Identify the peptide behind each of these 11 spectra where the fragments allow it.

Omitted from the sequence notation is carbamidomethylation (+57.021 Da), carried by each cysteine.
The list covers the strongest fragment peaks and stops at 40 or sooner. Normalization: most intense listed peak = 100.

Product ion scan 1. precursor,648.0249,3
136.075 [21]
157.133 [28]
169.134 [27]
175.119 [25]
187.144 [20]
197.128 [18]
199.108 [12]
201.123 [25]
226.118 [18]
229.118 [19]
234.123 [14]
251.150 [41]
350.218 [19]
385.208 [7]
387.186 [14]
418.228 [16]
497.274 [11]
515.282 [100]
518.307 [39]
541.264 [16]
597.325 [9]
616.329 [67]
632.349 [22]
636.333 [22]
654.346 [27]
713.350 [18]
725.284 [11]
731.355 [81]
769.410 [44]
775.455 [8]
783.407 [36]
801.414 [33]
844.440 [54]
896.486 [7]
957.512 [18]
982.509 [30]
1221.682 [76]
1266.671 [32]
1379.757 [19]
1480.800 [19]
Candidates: not identified
Observed mass: 1941.053 Da

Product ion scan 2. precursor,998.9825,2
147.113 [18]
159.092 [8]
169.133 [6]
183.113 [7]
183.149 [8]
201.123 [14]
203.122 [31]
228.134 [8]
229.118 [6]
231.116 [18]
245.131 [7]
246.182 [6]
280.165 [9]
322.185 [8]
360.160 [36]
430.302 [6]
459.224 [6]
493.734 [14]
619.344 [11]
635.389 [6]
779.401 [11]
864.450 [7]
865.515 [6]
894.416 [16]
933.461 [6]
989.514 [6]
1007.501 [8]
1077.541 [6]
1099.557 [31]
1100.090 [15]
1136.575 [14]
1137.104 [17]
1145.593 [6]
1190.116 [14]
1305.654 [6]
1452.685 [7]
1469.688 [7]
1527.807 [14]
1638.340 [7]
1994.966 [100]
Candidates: unidentified
Observed mass: 1995.950 Da

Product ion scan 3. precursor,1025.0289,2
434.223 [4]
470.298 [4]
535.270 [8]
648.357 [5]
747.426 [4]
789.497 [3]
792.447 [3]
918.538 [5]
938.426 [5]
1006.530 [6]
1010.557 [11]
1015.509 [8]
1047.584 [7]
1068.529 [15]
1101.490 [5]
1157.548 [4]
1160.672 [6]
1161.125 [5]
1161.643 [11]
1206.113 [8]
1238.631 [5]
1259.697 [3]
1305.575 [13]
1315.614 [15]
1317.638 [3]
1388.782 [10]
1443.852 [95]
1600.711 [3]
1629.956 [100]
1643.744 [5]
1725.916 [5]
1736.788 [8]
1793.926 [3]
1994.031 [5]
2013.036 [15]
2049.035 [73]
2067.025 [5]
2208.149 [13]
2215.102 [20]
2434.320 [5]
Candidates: unidentified
Observed mass: 2048.043 Da

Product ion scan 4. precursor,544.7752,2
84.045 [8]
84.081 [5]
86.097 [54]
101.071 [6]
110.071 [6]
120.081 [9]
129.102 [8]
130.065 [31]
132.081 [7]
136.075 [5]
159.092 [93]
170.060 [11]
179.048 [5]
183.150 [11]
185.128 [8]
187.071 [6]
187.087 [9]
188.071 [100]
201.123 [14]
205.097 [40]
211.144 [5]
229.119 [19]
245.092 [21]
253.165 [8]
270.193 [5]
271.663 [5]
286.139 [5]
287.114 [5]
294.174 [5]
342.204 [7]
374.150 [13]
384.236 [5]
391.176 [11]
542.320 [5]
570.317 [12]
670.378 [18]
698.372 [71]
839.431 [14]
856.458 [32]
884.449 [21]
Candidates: none found
Observed mass: 1087.536 Da

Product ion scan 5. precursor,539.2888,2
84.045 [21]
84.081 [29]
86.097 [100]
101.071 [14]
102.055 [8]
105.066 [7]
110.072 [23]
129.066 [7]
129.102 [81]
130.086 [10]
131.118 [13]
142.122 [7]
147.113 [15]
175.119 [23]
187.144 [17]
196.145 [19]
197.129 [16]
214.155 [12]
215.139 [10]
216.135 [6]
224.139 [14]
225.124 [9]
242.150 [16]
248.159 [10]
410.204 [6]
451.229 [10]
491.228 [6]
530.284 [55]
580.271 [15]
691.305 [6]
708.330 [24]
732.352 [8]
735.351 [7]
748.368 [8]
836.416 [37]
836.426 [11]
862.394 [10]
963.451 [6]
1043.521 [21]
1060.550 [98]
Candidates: {"QLKEM[Oxidation]REK": "40%", "GALKCMRNK": "25%"}
More than one sequence is compatible with the scan.
Observed mass: 1076.563 Da
Identified fragments, taking the likeliest candidate:
immonium E-H2O	84.045
immonium K-NH3	84.081
immonium L/I	86.097
a1	101.071
immonium E	102.055
y1-H2O	129.102
y1-NH3	130.086
y1	147.113
a2	214.155
b2-H2O	224.139
b2-NH3	225.124
b2	242.150
y6-NH3^2	410.204
precursor-H2O^2	530.284
y5-NH3	691.305
y5	708.330
y6	836.426

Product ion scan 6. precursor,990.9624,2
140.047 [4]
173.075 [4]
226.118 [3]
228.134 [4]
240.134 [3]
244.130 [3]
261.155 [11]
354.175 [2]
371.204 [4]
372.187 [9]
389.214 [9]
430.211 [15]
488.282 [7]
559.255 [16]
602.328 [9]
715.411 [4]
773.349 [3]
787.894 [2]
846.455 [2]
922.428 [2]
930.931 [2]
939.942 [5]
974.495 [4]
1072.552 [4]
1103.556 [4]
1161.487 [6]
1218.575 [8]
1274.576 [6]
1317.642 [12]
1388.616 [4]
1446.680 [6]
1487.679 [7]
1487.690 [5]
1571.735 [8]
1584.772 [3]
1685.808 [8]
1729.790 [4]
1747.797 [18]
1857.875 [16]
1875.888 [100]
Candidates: no reliable match
Observed mass: 1979.910 Da

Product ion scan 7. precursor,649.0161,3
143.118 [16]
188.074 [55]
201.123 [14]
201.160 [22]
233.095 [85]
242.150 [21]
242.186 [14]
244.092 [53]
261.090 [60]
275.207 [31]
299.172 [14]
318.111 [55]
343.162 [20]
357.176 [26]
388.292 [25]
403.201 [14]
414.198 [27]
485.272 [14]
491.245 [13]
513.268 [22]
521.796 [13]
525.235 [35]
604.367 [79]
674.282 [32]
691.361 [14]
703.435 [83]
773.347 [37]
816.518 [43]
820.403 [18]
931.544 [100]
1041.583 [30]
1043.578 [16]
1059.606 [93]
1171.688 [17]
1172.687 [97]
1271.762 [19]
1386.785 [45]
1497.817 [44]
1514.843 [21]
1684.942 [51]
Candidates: unknown
Observed mass: 1944.026 Da

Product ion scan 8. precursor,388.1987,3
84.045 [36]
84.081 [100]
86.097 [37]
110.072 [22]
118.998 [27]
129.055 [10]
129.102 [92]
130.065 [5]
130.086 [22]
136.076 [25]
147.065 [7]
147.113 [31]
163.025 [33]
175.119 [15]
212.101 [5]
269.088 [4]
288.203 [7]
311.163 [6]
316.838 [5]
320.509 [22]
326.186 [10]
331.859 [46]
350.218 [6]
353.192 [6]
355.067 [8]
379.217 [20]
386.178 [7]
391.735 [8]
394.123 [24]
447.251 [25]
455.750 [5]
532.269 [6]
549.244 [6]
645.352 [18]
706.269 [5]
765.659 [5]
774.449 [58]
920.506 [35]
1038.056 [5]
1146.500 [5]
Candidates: none found
Observed mass: 1161.574 Da

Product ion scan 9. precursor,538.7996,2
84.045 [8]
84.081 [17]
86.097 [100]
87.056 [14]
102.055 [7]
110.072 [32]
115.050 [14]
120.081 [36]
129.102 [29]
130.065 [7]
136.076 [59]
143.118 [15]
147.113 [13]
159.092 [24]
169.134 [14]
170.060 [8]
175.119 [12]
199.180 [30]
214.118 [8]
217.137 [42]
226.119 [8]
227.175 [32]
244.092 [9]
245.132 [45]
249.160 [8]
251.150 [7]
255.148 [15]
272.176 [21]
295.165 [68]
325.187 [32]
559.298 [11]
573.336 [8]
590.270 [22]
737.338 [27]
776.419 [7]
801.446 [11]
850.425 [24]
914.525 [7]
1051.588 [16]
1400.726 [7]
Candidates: {"LLLFGTCPR": "95%"}
PTMs: only the fixed ones
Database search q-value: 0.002
Observed mass: 1075.585 Da
Identified fragments:
immonium L/I	86.097
immonium F	120.081
y1	175.119
a2	199.180
b2	227.175
y2-NH3	255.148
y5	590.270
y6	737.338
y7	850.425

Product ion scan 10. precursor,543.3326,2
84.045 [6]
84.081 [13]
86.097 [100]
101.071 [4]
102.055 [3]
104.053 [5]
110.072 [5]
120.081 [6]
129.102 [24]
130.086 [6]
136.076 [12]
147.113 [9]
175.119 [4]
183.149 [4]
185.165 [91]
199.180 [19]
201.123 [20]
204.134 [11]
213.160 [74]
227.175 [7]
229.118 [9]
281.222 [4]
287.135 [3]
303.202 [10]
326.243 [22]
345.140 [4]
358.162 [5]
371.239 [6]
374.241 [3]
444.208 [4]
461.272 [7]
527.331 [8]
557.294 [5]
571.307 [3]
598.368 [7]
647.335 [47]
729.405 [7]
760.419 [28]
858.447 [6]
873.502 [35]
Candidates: {"LVLLGESAVGK": "90%", "IVILGEASVGK": "5%"}
More than one sequence is compatible with the scan.
PTMs: none
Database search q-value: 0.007
Observed mass: 1084.651 Da
Identified fragments, taking the likeliest candidate:
immonium E-H2O	84.045
immonium K-NH3	84.081
immonium L/I	86.097
immonium E	102.055
y1-H2O	129.102
y1-NH3	130.086
y1	147.113
a2	185.165
int LL-CO	199.180
y2	204.134
b2	213.160
int LL	227.175
y3	303.202
b3	326.243
int GESA	345.140
y4	374.241
y5	461.272
y7	647.335
y8	760.419
y9	873.502

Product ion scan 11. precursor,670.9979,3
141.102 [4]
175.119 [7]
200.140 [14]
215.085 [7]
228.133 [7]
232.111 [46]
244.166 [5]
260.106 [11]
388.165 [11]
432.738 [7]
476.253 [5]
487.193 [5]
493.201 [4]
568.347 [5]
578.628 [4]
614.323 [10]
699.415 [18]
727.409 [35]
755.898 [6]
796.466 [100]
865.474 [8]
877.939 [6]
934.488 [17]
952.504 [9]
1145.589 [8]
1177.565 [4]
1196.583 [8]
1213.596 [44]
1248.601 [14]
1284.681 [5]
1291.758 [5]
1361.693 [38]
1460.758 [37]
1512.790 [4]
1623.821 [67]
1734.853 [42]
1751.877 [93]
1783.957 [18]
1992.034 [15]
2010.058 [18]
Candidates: unidentified
Observed mass: 2009.972 Da

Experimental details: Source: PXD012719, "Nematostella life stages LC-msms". This one is from Nematostella vectensis. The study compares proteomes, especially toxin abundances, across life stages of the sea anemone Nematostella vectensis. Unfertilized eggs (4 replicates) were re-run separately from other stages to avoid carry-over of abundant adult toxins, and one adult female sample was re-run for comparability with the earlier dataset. Protease for the digest: trypsin. Data were collected on Q Exactive. Processing: isotope clusters collapsed and converted to charge 1; other peaks left as measured.